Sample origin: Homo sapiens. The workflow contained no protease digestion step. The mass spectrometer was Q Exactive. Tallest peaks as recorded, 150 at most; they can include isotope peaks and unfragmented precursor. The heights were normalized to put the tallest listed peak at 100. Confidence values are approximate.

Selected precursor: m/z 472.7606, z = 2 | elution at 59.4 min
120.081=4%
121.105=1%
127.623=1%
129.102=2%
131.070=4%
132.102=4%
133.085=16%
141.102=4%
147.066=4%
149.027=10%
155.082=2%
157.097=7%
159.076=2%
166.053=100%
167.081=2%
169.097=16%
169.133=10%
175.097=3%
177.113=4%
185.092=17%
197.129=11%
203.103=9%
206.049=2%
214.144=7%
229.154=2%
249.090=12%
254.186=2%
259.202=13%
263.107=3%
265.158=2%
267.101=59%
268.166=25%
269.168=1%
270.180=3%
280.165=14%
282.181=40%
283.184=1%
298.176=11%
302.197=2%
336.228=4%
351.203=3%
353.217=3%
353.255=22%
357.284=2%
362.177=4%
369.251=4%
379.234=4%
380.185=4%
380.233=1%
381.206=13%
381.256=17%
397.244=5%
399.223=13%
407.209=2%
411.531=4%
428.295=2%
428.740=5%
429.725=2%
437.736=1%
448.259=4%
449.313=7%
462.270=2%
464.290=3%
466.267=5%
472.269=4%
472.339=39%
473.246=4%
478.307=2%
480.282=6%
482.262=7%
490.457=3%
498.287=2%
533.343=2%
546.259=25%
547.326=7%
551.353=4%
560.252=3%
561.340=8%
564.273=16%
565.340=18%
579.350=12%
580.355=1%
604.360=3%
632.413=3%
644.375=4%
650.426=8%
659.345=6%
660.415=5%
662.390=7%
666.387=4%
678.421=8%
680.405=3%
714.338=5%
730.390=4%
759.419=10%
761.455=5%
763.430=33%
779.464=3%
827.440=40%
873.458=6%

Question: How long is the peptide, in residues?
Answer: 9 residues.

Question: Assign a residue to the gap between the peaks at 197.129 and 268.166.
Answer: Observed difference: 71.037. Matching residue: alanine (A). Residue mass: 71.037.

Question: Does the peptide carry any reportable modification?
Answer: Yes. Present: oxidation on M9.

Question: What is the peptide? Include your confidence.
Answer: VPALPSLTM(ox)
Probability correct: 0.99

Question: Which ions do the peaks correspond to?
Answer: 166.053 -> y1, 267.101 -> y2, 827.440 -> y8-H2O, 282.181 -> internal PAL, 268.166 -> b3, 546.259 -> y5-H2O, 353.255 -> a4, 565.340 -> b6, 381.256 -> b4, 185.092 -> internal PS, 169.097 -> internal PA, 564.273 -> y5, 280.165 -> internal LPS-H2O, 399.223 -> internal PSLT, 579.350 -> internal PALPSL, 249.090 -> y2-H2O, 298.176 -> internal LPS, 197.129 -> b2, 169.133 -> a2, 203.103 -> y2-CH4SO, 650.426 -> a7, 678.421 -> b7, 547.326 -> b6-H2O, 157.097 -> internal PS-CO, 659.345 -> y6-H2O, 466.267 -> internal PALPS, 761.455 -> b8-H2O, 660.415 -> b7-H2O, 362.177 -> y3-H2O, 379.234 -> internal PALP, 141.102 -> internal PA-CO, 380.185 -> y3, 730.390 -> y7-H2O, 779.464 -> b8, 478.307 -> b5, 167.081 -> internal PS-H2O, 580.355 -> internal PALPSL isotope, 283.184 -> internal PAL isotope, 269.168 -> b3 isotope

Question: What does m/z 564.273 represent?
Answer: m/z: 564.273 | Ion: y5 | Description: the last 5 residues (PSLTM), charge 1+

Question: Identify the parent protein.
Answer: RAF proto-oncogene serine/threonine-protein kinase (RAF1, P04049), residues 206 to 214.

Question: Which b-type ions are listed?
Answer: b2, b3, b4, b5, b6, b7 and b8.